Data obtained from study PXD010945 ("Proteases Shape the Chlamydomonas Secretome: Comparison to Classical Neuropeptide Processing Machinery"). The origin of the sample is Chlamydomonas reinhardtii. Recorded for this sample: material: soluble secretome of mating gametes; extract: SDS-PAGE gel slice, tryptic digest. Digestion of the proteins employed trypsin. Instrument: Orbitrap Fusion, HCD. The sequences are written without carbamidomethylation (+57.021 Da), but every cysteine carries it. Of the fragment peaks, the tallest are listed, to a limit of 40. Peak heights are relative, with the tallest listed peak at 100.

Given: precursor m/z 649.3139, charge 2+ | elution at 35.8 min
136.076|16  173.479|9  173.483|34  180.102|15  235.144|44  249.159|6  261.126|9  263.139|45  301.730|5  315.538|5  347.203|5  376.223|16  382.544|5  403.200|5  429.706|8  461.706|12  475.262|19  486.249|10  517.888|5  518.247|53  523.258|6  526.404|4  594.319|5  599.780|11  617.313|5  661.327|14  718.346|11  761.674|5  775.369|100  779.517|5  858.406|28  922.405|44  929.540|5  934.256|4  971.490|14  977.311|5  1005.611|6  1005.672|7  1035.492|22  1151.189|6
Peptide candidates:
1. VYIM(ox)GGGEGATAR | very strong, 99%
Elemental formula: C54H88N16O19S
Observed mass: 1296.613 Da
Stretches of unproven order: G7-E8, G9-A10, T11-R13
Interpreted peaks: 347.203 y3 | 475.262 y5 | 661.327 y7 | 718.346 y8 | 775.369 y9 | 922.405 y10 | 461.706 y10(2+) | 1035.492 y11 | 518.247 y11(2+) | 599.780 y12(2+) | 263.139 b2 | 376.223 b3 | 523.258 b4 | 858.406 y10-64 | 429.706 y10-64(2+) | 971.490 y11-64 | 486.249 y11-64(2+) | 235.144 a2 | 617.313 precursor-64(2+) | 261.126 internal IM(ox) | 136.076 imm. Y